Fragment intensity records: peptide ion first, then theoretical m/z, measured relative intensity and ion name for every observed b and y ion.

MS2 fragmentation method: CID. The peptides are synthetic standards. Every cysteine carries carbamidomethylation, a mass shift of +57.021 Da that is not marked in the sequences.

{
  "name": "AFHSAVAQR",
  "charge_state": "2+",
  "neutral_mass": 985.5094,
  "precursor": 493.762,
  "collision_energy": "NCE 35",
  "peakList": [[175.119, 2, "y1"], [219.113, 1, "b2"], [237.145, 1, "y4++"], [303.178, 2, "y2"], [307.158, 1, "b6++"], [316.180, 1, "y6++"], [356.172, 20, "b3"], [374.215, 10, "y3"], [384.709, 100, "y7++"], [443.204, 8, "b4"], [458.243, 7, "y8++"], [473.283, 12, "y4"], [514.241, 5, "b5"], [544.320, 19, "y5"], [613.309, 7, "b6"], [631.352, 53, "y6"], [684.346, 2, "b7"], [768.411, 8, "y7"], [812.405, 2, "b8"], [915.480, 1, "y8"]]
}

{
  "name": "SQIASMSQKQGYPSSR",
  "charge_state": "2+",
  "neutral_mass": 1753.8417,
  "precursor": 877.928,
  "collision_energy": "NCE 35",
  "peakList": [[262.151, 1, "y2"], [329.182, 10, "b3"], [349.183, 3, "y3"], [400.219, 7, "b4"], [446.236, 100, "y4"], [461.741, 1, "y8++"], [487.251, 7, "b5"], [545.271, 1, "b10++"], [569.286, 3, "y10++"], [573.782, 2, "b11++"], [609.299, 22, "y5"], [618.292, 8, "b6"], [655.314, 4, "b12++"], [666.321, 85, "y6"], [678.322, 27, "y12++"], [705.324, 13, "b7"], [713.841, 44, "y13++"], [747.356, 3, "b14++"], [770.383, 65, "y14++"], [790.872, 2, "b15++"], [794.379, 78, "y7"], [833.382, 29, "b8"], [834.412, 14, "y15++"], [922.474, 44, "y8"], [961.477, 13, "b9"], [1050.533, 25, "y9"], [1089.536, 42, "b10"], [1137.565, 82, "y10"], [1146.557, 11, "b11"], [1268.605, 27, "y11"], [1309.620, 73, "b12"], [1355.637, 51, "y12"], [1406.673, 3, "b13"], [1426.674, 30, "y13"], [1493.705, 2, "b14"], [1539.758, 10, "y14"], [1580.737, 2, "b15"]]
}

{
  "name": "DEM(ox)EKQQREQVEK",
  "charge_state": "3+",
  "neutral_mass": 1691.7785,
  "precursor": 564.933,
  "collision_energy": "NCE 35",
  "peakList": [[245.077, 8, "b2"], [276.155, 3, "y2"], [316.666, 1, "y5++"], [325.129, 1, "b5++"], [375.224, 3, "y3"], [389.158, 1, "b6++"], [392.112, 6, "b3"], [394.717, 3, "y6++"], [453.187, 1, "b7++"], [458.746, 7, "y7++"], [503.282, 6, "y4"], [521.155, 100, "b4"], [522.775, 14, "y8++"], [586.823, 23, "y9++"], [595.759, 4, "b9++"], [632.325, 3, "y5"], [649.250, 2, "b5"], [651.344, 41, "y10++"], [659.788, 13, "b10++"], [709.322, 19, "b11++"], [724.862, 55, "y11++"], [773.844, 61, "b12++"], [777.308, 2, "b6"], [788.426, 1, "y6"], [789.383, 12, "y12++"], [905.367, 1, "b7"], [916.485, 1, "y7"], [1044.543, 1, "y8"], [1061.468, 1, "b8"], [1172.638, 1, "y9"], [1190.511, 1, "b9"], [1301.681, 1, "y10"], [1318.569, 1, "b10"], [1417.638, 1, "b11"]]
}

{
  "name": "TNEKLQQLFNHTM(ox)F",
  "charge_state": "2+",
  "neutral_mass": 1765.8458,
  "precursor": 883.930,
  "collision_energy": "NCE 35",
  "peakList": [[313.122, 6, "y2"], [345.140, 11, "b3"], [414.169, 14, "y3"], [463.215, 6, "y7++"], [473.235, 14, "b4"], [478.264, 2, "b8++"], [527.245, 1, "y8++"], [551.228, 29, "y4"], [586.320, 48, "b5"], [591.274, 2, "y9++"], [665.271, 70, "y5"], [677.349, 14, "b11++"], [711.864, 34, "y11++"], [714.378, 46, "b6"], [727.873, 45, "b12++"], [776.385, 37, "y12++"], [801.391, 100, "b13++"], [812.340, 87, "y6"], [833.406, 13, "y13++"], [842.437, 78, "b7"], [925.424, 58, "y7"], [955.521, 50, "b8"], [1053.482, 32, "y8"], [1102.589, 68, "b9"], [1181.541, 33, "y9"], [1216.632, 31, "b10"], [1294.625, 43, "y10"], [1353.691, 30, "b11"], [1422.720, 4, "y11"], [1454.739, 19, "b12"], [1551.762, 2, "y12"], [1601.774, 1, "b13"]]
}

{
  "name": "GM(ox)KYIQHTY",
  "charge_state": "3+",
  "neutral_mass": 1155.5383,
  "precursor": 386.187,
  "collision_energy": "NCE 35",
  "peakList": [[167.083, 1, "b3++"], [182.081, 31, "y1"], [205.064, 9, "b2"], [248.615, 3, "b4++"], [274.627, 6, "y4++"], [283.129, 20, "y2"], [305.157, 24, "b5++"], [331.169, 10, "y5++"], [333.159, 8, "b3"], [369.186, 10, "b6++"], [412.701, 1, "y6++"], [420.188, 13, "y3"], [437.716, 27, "b7++"], [476.748, 100, "y7++"], [488.239, 45, "b8++"], [496.222, 23, "b4"], [548.246, 55, "y4"], [550.266, 10, "y8++"], [609.307, 5, "b5"], [661.330, 5, "y5"], [737.365, 1, "b6"], [824.394, 1, "y6"]]
}

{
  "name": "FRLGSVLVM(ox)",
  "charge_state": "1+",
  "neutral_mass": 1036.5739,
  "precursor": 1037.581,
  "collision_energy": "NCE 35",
  "peakList": [[304.177, 2, "b2"], [378.206, 1, "y3"], [417.261, 2, "b3"], [474.282, 1, "b4"], [477.274, 1, "y4"], [561.314, 2, "b5"], [564.306, 1, "y5"], [621.328, 1, "y6"], [660.383, 5, "b6"], [734.412, 3, "y7"], [773.467, 10, "b7"], [872.535, 100, "b8"], [890.513, 19, "y8"]]
}

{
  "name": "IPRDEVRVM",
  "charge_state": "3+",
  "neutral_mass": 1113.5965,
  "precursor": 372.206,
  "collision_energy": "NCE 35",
  "peakList": [[150.058, 1, "y1"], [184.126, 1, "b3++"], [203.118, 1, "y3++"], [211.144, 1, "b2"], [241.640, 1, "b4++"], [249.127, 1, "y2"], [306.161, 1, "b5++"], [317.173, 1, "y5++"], [355.695, 1, "b6++"], [367.245, 1, "b3"], [405.228, 1, "y3"], [433.746, 1, "b7++"], [452.737, 3, "y7++"], [482.272, 1, "b4"], [483.280, 2, "b8++"], [501.263, 100, "y8++"], [504.296, 1, "y4"], [611.315, 1, "b5"], [633.339, 1, "y5"], [748.366, 1, "y6"]]
}

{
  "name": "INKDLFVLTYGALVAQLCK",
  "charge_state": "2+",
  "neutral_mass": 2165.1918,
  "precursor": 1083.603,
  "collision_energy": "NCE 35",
  "peakList": [[307.143, 2, "y2"], [356.229, 3, "b3"], [420.228, 11, "y3"], [471.256, 8, "b4"], [480.271, 1, "y9++"], [548.286, 11, "y4"], [584.340, 16, "b5"], [604.340, 6, "b10++"], [612.326, 1, "y11++"], [619.323, 33, "y5"], [668.868, 1, "y12++"], [718.392, 21, "y6"], [718.403, 21, "y13++"], [731.409, 18, "b6"], [774.445, 3, "b14++"], [830.477, 40, "b7"], [831.476, 41, "y7"], [848.479, 4, "y15++"], [902.513, 25, "y8"], [930.535, 3, "b17++"], [943.561, 48, "b8"], [959.534, 96, "y9"], [970.040, 24, "y17++"], [1010.550, 5, "b18++"], [1027.061, 17, "y18++"], [1044.609, 38, "b9"], [1122.598, 59, "y10"], [1207.672, 33, "b10"], [1223.645, 90, "y11"], [1264.694, 11, "b11"], [1335.731, 20, "b12"], [1336.729, 100, "y12"], [1435.798, 45, "y13"], [1448.815, 19, "b13"], [1547.883, 21, "b14"], [1582.866, 37, "y14"], [1618.920, 15, "b15"], [1695.950, 8, "y15"], [1746.979, 8, "b16"], [1810.977, 9, "y16"], [1860.063, 5, "b17"], [1939.072, 1, "y17"]]
}

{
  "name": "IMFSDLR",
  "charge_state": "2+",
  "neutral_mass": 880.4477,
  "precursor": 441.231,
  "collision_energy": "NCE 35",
  "peakList": [[175.119, 2, "y1"], [245.132, 25, "b2"], [288.203, 12, "y2"], [319.169, 2, "y5++"], [384.689, 2, "y6++"], [392.200, 4, "b3"], [403.230, 3, "y3"], [479.232, 1, "b4"], [490.262, 9, "y4"], [594.259, 7, "b5"], [637.330, 100, "y5"], [707.343, 1, "b6"], [768.371, 6, "y6"]]
}